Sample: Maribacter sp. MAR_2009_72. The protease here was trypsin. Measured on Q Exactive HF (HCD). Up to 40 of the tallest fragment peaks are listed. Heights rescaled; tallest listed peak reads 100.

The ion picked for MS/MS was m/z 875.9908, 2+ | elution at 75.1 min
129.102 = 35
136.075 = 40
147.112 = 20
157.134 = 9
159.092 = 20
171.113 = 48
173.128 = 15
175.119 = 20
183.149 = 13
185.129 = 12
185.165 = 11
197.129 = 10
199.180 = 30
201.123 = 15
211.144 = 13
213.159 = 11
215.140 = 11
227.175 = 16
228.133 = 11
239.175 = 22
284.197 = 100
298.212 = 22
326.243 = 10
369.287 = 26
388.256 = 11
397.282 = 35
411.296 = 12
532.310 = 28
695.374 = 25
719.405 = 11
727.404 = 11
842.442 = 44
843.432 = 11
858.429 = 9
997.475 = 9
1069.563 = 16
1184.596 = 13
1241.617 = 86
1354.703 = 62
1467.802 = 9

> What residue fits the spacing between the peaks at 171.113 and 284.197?
A difference of 113.084 is observed; it matches leucine or isoleucine (L/I), residue mass 113.084.

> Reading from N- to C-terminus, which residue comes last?
Lysine, written K.

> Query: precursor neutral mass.
A neutral mass of 1749.967 Da follows from (m/z − 1.00728) × 2.

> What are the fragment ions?
y1 147.11
y4 388.26
y6 532.31
y7 695.37
y8 842.44
y10 1069.56
y11 1184.60
y12 1241.62
y13 1354.70
b2 171.11
b3 284.20
b4 397.28
y1-H2O 129.10
y2-NH3 201.12
a4 369.29
int. AL-CO 157.13
int. AL 185.13
int. LI-CO 199.18
int. LI 227.18
int. NI 228.13
int. ALI 298.21
int. ALIL 411.30
imm. Y 136.08

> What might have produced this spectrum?
VALILGDNIFYGSGLAK [almost certain]

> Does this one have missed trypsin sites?
No missed sites.